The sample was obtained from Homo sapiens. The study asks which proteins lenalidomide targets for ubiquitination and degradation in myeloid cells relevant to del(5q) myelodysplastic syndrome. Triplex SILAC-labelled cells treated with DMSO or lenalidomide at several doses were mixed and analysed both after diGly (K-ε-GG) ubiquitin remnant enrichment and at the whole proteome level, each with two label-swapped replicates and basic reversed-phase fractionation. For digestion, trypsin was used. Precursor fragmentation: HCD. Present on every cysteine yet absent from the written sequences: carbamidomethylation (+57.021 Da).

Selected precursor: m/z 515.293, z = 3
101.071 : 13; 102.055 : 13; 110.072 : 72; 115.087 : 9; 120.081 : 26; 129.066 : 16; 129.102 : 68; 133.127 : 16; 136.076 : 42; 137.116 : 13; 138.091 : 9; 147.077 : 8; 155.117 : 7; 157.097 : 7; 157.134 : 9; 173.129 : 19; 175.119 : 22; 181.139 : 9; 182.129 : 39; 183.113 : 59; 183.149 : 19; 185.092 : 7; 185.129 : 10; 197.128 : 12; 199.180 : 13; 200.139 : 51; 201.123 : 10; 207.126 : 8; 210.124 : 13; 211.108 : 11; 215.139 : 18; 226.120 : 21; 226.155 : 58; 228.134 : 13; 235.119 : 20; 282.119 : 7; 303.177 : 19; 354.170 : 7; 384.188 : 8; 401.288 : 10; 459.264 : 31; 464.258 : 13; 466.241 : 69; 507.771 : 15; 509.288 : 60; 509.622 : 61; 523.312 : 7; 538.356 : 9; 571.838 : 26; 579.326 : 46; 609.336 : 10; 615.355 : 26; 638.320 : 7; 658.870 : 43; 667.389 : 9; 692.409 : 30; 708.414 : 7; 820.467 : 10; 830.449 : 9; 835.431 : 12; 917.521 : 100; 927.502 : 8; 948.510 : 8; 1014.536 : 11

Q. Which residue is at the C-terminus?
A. R, that is, arginine.

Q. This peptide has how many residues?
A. 14 residues.

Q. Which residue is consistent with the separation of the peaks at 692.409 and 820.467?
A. For a gap of 128.058, the match is glutamine (Q), with residue mass 128.059.

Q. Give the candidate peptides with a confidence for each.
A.
1. QVSSPKPQIIYGAR: very strong, 99%

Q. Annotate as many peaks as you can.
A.
a(1)	101.071
internal GA	129.066
imm Y	136.076
internal SP-CO	157.097
y(1)	175.119
internal SP	185.092
a(2)	200.139
b(2)-H2O	210.124
b(2)-NH3	211.108
internal PQ	226.120
internal PK	226.155
b(2)	228.134
y(3)	303.177
b(4)-H2O	384.188
y(8)²⁺	459.264
y(4)	466.241
precursor-H2O³⁺	509.288
precursor-H2O³⁺ isotope	509.622
y(9)²⁺	523.312
y(10)²⁺	571.838
y(5)	579.326
b(6)-H2O	609.336
y(11)²⁺	615.355
y(12)²⁺	658.870
y(6)	692.409
y(7)	820.467
b(8)-NH3	835.431
y(8)	917.521
b(9)-NH3	948.510

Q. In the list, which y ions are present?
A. y1, y3, y4, y5, y6, y7, y8, y9, y10, y11 and y12.